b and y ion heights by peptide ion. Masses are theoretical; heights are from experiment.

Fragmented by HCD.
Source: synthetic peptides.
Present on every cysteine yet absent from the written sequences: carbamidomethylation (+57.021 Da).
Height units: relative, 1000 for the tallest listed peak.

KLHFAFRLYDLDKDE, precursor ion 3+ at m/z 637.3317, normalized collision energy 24
mz=148.060 int=301 [y1]
mz=242.186 int=217 [b2]
mz=263.087 int=378 [y2]
mz=379.245 int=252 [b3]
mz=391.182 int=135 [y3]
mz=450.764 int=57 [b7^2]
mz=506.209 int=50 [y4]
mz=526.314 int=90 [b4]
mz=588.837 int=56 [b9^2]
mz=619.293 int=204 [y5]
mz=646.351 int=423 [b10^2]
mz=657.322 int=103 [y10^2]
mz=692.841 int=226 [y11^2]
mz=702.893 int=98 [b11^2]
mz=760.406 int=406 [b12^2]
mz=766.375 int=620 [y12^2]
mz=824.454 int=386 [b13^2]
mz=834.904 int=1000 [y13^2]
mz=881.967 int=182 [b14^2]
mz=891.446 int=551 [y14^2]

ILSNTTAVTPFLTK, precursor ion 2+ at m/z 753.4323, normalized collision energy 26
mz=147.113 int=36 [y1]
mz=227.175 int=570 [b2]
mz=248.160 int=140 [y2]
mz=314.207 int=158 [b3]
mz=361.245 int=63 [y3]
mz=428.250 int=73 [b4]
mz=508.313 int=22 [y4]
mz=529.298 int=136 [b5]
mz=539.811 int=20 [y10^2]
mz=596.832 int=9 [y11^2]
mz=605.366 int=534 [y5]
mz=630.346 int=39 [b6]
mz=640.348 int=67 [y12^2]
mz=696.890 int=58 [y13^2]
mz=701.383 int=58 [b7]
mz=706.413 int=663 [y6]
mz=800.451 int=56 [b8]
mz=805.482 int=615 [y7]
mz=876.519 int=727 [y8]
mz=901.499 int=40 [b9]
mz=977.567 int=883 [y9]
mz=1078.614 int=378 [y10]
mz=1145.620 int=10 [b11]
mz=1192.657 int=245 [y11]
mz=1258.704 int=12 [b12]
mz=1279.689 int=1000 [y12]
mz=1359.752 int=6 [b13]
mz=1392.773 int=50 [y13]

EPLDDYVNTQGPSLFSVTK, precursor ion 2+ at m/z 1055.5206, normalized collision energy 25
mz=147.113 int=41 [y1]
mz=227.103 int=20 [b2]
mz=248.160 int=227 [y2]
mz=340.187 int=27 [b3]
mz=347.229 int=60 [y3]
mz=434.261 int=248 [y4]
mz=455.214 int=16 [b4]
mz=570.241 int=48 [b5]
mz=581.329 int=198 [y5]
mz=694.413 int=54 [y6]
mz=733.304 int=152 [b6]
mz=770.904 int=20 [y14^2]
mz=781.445 int=20 [y7]
mz=828.417 int=19 [y15^2]
mz=832.372 int=175 [b7]
mz=878.498 int=263 [y8]
mz=935.520 int=857 [y9]
mz=942.473 int=34 [y17^2]
mz=946.415 int=44 [b8]
mz=990.999 int=79 [y18^2]
mz=1047.463 int=36 [b9]
mz=1063.578 int=250 [y10]
mz=1164.626 int=399 [y11]
mz=1175.521 int=96 [b10]
mz=1232.543 int=42 [b11]
mz=1278.669 int=1000 [y12]
mz=1377.737 int=421 [y13]
mz=1416.628 int=12 [b13]
mz=1529.712 int=20 [b14]
mz=1540.801 int=163 [y14]
mz=1655.828 int=95 [y15]
mz=1676.780 int=23 [b15]
mz=1770.854 int=108 [y16]
mz=1862.881 int=20 [b17]
mz=1883.938 int=26 [y17]

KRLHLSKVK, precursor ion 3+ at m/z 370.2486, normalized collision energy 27
mz=147.113 int=385 [y1]
mz=246.181 int=186 [y2]
mz=268.177 int=1000 [b4^2]
mz=287.700 int=198 [y5^2]
mz=324.719 int=529 [b5^2]
mz=368.235 int=137 [b6^2]
mz=374.276 int=106 [y3]
mz=432.282 int=418 [b7^2]
mz=461.308 int=816 [y4]
mz=481.817 int=486 [b8^2]
mz=490.822 int=658 [y8^2]
mz=535.346 int=430 [b4]
mz=574.392 int=474 [y5]
mz=648.430 int=187 [b5]
mz=735.462 int=191 [b6]